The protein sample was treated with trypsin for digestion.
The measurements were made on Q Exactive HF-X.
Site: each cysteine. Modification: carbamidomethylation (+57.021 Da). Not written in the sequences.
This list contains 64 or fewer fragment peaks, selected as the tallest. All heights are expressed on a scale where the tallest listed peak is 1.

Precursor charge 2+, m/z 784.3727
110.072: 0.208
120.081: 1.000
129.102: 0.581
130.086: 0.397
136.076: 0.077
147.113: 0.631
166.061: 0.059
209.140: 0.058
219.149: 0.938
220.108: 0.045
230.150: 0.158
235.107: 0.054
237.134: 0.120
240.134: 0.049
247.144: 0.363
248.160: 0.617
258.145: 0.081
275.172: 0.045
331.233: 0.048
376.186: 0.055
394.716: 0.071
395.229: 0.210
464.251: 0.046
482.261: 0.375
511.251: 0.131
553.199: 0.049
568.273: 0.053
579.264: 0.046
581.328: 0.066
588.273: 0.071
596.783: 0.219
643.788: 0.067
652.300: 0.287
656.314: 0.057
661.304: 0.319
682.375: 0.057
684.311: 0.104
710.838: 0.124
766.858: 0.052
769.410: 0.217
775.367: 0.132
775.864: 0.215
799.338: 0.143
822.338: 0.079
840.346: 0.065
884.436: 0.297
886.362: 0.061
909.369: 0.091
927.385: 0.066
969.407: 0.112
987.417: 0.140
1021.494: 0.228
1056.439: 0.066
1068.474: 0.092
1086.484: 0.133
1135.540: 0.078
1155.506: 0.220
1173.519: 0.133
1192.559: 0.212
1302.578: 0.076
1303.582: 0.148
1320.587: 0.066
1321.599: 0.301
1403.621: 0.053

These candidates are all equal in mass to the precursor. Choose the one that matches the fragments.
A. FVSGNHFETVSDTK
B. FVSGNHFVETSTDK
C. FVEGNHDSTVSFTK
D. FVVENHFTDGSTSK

C - FVEGNHDSTVSFTK.

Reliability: confident
Explained peaks: 147.113 y1, 248.160 y2, 395.229 y3, 482.261 y4, 581.328 y5, 682.375 y6, 769.410 y7, 884.436 y8, 1021.494 y9, 511.251 y9(2+), 1135.540 y10, 568.273 y10(2+), 1192.559 y11, 596.783 y11(2+), 1321.599 y12, 661.304 y12(2+), 710.838 y13(2+), 247.144 b2, 376.186 b3, 684.311 b6, 799.338 b7, 886.362 b8, 987.417 b9, 1086.484 b10, 1173.519 b11, 1320.587 b12, 129.102 y1-H2O, 130.086 y1-NH3, 230.150 y2-H2O, 464.251 y4-H2O, 588.273 y11-NH3(2+), 652.300 y12-H2O(2+), 969.407 b9-H2O, 1068.474 b10-H2O, 1155.506 b11-H2O, 1302.578 b12-H2O, 1403.621 b13-H2O, 219.149 a2, 656.314 a6, 775.367 precursor-H2O(2+), 775.864 precursor-NH3(2+), 235.107 internal SF, 110.072 imm H, 120.081 imm F